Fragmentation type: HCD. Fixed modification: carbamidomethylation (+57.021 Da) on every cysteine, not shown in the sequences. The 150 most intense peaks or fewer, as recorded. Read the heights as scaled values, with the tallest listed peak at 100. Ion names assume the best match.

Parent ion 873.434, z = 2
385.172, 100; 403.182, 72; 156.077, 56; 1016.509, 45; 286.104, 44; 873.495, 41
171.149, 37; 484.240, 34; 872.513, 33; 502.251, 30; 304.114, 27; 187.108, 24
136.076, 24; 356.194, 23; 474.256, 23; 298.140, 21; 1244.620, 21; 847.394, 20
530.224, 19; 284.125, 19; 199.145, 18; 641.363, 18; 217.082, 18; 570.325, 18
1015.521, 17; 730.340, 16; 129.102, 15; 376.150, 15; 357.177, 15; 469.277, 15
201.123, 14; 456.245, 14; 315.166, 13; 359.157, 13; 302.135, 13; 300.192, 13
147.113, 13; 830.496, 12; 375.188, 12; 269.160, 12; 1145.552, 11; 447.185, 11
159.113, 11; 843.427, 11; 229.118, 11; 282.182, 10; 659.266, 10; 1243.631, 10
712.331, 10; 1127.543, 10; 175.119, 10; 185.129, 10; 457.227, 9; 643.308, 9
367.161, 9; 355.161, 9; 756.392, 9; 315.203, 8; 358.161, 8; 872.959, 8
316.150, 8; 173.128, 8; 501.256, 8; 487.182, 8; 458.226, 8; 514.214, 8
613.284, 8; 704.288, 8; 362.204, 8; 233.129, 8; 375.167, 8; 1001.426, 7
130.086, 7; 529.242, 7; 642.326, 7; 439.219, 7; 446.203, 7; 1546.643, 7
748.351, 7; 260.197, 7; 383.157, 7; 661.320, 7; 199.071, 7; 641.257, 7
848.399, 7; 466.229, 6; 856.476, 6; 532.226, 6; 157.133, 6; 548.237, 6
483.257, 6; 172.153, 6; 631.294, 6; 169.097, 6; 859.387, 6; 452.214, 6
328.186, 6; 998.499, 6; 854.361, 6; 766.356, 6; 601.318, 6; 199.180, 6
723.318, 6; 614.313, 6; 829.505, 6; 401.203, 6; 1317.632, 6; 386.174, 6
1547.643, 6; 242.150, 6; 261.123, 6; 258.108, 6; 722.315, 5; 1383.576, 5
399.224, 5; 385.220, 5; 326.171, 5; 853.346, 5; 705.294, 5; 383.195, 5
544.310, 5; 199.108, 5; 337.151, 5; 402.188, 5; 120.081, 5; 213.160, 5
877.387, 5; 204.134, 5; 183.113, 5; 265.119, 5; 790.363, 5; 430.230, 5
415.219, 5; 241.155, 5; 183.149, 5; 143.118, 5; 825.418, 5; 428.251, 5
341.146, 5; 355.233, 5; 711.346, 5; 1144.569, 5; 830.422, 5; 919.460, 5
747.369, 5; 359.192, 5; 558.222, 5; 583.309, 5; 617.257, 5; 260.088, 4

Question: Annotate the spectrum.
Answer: b4-H2O at 385.17; b4 at 403.18; y1 at 156.08; y9 at 1016.51; int(SDT-H2O) at 286.10; int(VV-CO) at 171.15; b5-H2O at 484.24; b5 at 502.25; int(SDT) at 304.11; b2 at 187.11; immonium Y at 136.08; y3 at 356.19; a5 at 474.26; int(DTV-H2O) at 298.14; y11 at 1244.62; b3-H2O at 284.13; int(VV) at 199.15; y6 at 641.36; int(DT) at 217.08; y5 at 570.33; int(PYN[Deamidated]) at 376.15; y4 at 469.28; int(TV) at 201.12; b3 at 302.14; int(TVV) at 300.19; a4 at 375.19; y2 at 269.16; y10 at 1145.55; int(PYN[Deamidated]A) at 447.19; a2 at 159.11; int(VE) at 229.12; int(TVV-H2O) at 282.18; y10-H2O at 1127.54; y7 at 756.39; int(DTV) at 316.15; int(TV-CO) at 173.13; int(PY-CO) at 233.13; int(PYN[Deamidated]ATL) at 661.32; int(DT-H2O) at 199.07; int(PYN[Deamidated]AT) at 548.24; int(VV-CO) isotope at 172.15; b2-H2O at 169.10; int(VVE) at 328.19; y9-H2O at 998.50; b6 at 601.32; int(N[Deamidated]ATL) at 401.20; b4-H2O isotope at 386.17; int(PY) at 261.12; int(VEP) at 326.17; int(TV-H2O) at 183.11; int(DTVV) at 415.22; y8 at 919.46; b6-H2O at 583.31

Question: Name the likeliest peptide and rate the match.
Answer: VSDTVVEPYN[Deamidated]ATLSIH (confidence 99%)